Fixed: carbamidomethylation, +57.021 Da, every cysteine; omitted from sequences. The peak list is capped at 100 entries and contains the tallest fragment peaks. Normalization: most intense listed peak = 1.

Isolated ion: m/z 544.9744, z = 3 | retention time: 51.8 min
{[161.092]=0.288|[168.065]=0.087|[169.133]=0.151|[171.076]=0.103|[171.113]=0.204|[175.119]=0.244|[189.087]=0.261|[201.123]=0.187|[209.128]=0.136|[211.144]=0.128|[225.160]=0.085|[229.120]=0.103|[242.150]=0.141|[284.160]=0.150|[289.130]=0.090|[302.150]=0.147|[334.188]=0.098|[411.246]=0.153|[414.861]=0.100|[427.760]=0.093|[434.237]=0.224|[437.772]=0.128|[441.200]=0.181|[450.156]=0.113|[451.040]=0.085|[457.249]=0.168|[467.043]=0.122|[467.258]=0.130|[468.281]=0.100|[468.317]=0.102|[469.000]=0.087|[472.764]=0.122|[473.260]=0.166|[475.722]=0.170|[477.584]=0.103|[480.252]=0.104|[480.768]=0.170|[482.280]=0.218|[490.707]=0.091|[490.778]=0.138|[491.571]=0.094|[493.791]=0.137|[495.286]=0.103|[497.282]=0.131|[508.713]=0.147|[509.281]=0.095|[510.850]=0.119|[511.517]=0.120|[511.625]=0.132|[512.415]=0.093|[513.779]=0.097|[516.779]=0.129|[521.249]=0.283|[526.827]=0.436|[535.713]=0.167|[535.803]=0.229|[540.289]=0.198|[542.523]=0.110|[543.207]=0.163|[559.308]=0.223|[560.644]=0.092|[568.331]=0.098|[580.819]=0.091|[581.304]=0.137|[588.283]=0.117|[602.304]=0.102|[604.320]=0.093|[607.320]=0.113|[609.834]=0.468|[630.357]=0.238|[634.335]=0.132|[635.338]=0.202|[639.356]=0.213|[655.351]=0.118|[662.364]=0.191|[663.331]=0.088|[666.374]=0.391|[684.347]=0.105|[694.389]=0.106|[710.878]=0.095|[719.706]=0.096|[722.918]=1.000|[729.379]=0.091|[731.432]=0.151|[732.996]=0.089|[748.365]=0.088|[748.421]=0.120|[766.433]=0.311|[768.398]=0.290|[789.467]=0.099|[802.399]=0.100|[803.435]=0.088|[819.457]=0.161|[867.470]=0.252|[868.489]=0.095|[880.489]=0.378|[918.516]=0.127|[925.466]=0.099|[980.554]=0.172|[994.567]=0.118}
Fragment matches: 161.092 (a2), 171.076 (b2-H2O), 175.119 (y1), 189.087 (b2), 284.160 (b3-H2O), 411.246 (y3), 434.237 (y7++), 482.280 (y12+++), 490.778 (y8++), 540.289 (y4), 559.308 (y9++), 609.834 (y10++), 639.356 (y5), 666.374 (y11++), 722.918 (y12++), 768.398 (y6), 867.470 (y7), 980.554 (y8), 994.567 (b9)
ID: TSLLTHLVEVEVHR
Certainty: firm
Other possibilities: none in contention
Formula: C72H121N21O22; Mass error: +1.1 ppm; Explained intensity: 32%; Backbone bonds with an ion: 11 of 13; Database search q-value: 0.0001; Organism: Toxoplasma gondii

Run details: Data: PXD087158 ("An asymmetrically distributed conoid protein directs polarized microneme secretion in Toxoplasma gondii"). organism=Toxoplasma gondii ME49. Proteins were proteolysed with trypsin.